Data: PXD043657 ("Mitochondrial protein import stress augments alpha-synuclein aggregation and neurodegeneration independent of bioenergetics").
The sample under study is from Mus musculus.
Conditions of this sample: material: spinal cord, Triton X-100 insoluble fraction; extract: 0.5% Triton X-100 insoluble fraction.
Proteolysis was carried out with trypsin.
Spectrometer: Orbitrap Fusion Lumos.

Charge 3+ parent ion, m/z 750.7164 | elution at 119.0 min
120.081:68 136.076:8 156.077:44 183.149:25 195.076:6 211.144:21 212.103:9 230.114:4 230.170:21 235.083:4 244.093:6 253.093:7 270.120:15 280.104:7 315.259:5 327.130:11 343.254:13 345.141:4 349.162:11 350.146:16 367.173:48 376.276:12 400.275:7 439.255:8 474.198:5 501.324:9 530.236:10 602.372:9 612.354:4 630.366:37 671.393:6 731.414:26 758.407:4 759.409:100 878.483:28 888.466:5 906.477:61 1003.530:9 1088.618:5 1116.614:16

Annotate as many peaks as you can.
immonium F: 120.08
immonium Y: 136.08
y1+: 156.08
internal PL-CO: 183.15
internal PL: 211.14
internal PN: 212.10
internal QT: 230.11
cleaved tag: 230.17
internal DQ: 244.09
y2-NH3+: 253.09
y2+: 270.12
a1+: 315.26
internal DQT-H2O: 327.13
b1+: 343.25
internal DQT: 345.14
y3-H2O+: 349.16
y3-NH3+: 350.15
y3+: 367.17
b2+: 400.28
internal PLID: 439.26
b3+: 501.32
y4+: 530.24
a4+: 602.37
b4-H2O+: 612.35
b4+: 630.37
a5+: 731.41
b5+: 759.41
a6+: 878.48
b6-H2O+: 888.47
b6+: 906.48
b7+: 1003.53
a8+: 1088.62
b8+: 1116.61

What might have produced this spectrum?
[+229.1629]-LGTEEFPLIDQTFYPNH
Probability: 99%
Competing matches: none close

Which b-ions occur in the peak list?
b1, b2, b3, b4, b5, b6, b7 and b8.

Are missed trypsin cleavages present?
None were missed.

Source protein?
Synapsin-1 (Syn1, O88935), residues 239 to 255.